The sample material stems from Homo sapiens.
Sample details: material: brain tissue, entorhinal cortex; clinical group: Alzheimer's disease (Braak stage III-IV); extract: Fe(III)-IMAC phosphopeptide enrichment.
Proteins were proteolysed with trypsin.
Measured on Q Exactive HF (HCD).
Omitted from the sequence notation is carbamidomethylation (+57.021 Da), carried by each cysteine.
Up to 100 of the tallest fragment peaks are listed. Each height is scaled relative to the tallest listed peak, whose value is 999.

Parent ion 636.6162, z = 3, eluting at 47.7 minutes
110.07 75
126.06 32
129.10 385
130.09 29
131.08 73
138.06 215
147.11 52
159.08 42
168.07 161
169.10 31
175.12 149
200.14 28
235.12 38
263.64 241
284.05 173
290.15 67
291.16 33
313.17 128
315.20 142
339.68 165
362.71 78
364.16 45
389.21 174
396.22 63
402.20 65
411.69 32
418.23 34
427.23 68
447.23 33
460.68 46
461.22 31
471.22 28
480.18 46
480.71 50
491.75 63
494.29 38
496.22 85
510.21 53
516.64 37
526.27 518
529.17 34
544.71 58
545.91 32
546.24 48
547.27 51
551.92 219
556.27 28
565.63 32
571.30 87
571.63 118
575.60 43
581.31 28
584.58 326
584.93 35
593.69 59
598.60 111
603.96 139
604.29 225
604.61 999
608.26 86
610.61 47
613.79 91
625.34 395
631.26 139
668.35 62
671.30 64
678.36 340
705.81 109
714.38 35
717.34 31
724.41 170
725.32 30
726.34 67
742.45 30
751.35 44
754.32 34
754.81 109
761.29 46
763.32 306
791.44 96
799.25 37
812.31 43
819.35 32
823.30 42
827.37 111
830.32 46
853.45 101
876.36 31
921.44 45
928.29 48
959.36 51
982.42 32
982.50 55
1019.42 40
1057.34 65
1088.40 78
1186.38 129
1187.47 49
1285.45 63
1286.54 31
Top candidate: ANSKS[Phospho]EGS[Phospho]PVLPHEPAK - 0.75; alternatively ANS[Phospho]KSEGS[Phospho]PVLPHEPAK - 0.10; alternatively ANS[Phospho]KS[Phospho]EGSPVLPHEPAK - 0.05
These differ only in where the modification sits.
Protein match: TRAF2 and NCK-interacting protein kinase (TNIK, Q9UKE5)
Protein positions: 762-778
Protein's organism: Homo sapiens
Observed mass: 1906.827 Da
Fragment annotation, assuming the first: 147.11 (y_1); 315.20 (y_3); 581.31 (y_5); 291.16 (y_5++); 678.36 (y_6); 339.68 (y_6++); 791.44 (y_7); 396.22 (y_7++); 494.29 (y_9++); 754.32 (y_13++); 545.91 (y_14+++); 129.10 (y_1-H2O); 130.09 (y_1-NH3); 200.14 (y_2-H2O); 823.30 (b_8-H3PO4); 460.68 (b_9-H3PO4++); 1019.42 (b_10-H3PO4); 510.21 (b_10-H3PO4++); 603.96 (p-H3PO4+++); 110.07 (imm H); 604.29 (p-H3PO4+++ isotope)